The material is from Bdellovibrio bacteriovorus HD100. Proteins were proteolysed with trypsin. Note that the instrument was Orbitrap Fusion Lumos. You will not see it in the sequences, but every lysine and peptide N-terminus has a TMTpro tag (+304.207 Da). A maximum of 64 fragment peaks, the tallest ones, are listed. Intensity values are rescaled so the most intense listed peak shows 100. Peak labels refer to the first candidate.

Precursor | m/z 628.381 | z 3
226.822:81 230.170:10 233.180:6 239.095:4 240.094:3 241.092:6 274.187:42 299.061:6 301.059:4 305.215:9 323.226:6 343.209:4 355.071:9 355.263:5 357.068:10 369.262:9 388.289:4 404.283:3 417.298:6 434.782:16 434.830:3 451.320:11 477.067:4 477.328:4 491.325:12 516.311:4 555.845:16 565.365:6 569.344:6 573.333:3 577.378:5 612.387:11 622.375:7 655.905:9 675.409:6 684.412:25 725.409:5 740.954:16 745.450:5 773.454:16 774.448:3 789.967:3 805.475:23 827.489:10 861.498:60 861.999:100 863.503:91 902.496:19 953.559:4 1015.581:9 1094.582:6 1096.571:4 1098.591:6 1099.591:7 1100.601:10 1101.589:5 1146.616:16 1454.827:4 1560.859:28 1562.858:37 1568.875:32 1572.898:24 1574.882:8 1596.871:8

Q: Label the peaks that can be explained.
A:
mz,ion
274.187,y2
684.412,b7++
805.475,b9++
902.496,y8
773.454,y7
434.782,b2++
1146.616,y10
740.954,b8++
555.845,b4++
491.325,b3++
612.387,b5++
655.905,b6++
369.262,b1++
305.215,cleaved tag
1015.581,y9
622.375,parent-H2O+++
675.409,b7-H2O++
516.311,y4
573.333,y5

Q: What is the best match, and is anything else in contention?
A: KMIELSGLEVR, probability 0.99

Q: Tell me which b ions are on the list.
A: b1, b2, b3, b4, b5, b6, b7, b8 and b9.